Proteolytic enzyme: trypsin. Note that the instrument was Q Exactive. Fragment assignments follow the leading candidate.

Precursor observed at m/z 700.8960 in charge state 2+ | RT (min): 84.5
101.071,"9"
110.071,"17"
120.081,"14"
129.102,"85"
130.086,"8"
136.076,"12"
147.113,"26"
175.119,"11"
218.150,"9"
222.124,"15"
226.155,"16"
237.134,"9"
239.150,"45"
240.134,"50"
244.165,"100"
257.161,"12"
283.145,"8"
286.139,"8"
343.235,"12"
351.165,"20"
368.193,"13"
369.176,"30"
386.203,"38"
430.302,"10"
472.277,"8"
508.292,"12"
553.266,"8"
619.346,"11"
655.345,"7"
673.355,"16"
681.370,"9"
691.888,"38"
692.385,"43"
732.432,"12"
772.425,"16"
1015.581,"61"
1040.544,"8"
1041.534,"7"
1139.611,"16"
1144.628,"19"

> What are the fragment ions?
147.113: y1 +K, 244.165: y2 +P, 343.235: y3 +V, 472.277: y4 +E, 619.346: y5 +F, 732.432: y6 +L, 1015.581: y9 +PSV, 508.292: y9²⁺, 1144.628: y10 +E, 257.161: b2 +QK, 386.203: b3 +E, 129.102: y1-H2O, 130.086: y1-NH3, 226.155: y2-H2O, 239.150: b2-H2O, 240.134: b2-NH3, 368.193: b3-H2O, 369.176: b3-NH3, 553.266: b5-NH3, 1040.544: b9-H2O, 1041.534: b9-NH3, 1139.611: b10-H2O, 101.071: a1, 691.888: precursor-H2O²⁺, 692.385: precursor-NH3²⁺, 673.355: internal PSVLFE, 120.081: immonium F

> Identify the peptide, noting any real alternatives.
QKEPSVLFEVPK
How sure: 99%

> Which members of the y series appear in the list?
y1, y2, y3, y4, y5, y6, y9 and y10.

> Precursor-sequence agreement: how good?
The calculated m/z comes out at 700.8928, for an error of +4.5 ppm.

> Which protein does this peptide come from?
Synaptotagmin-like protein 4 (SYTL4, Q96C24, Homo sapiens), residues 176 to 187.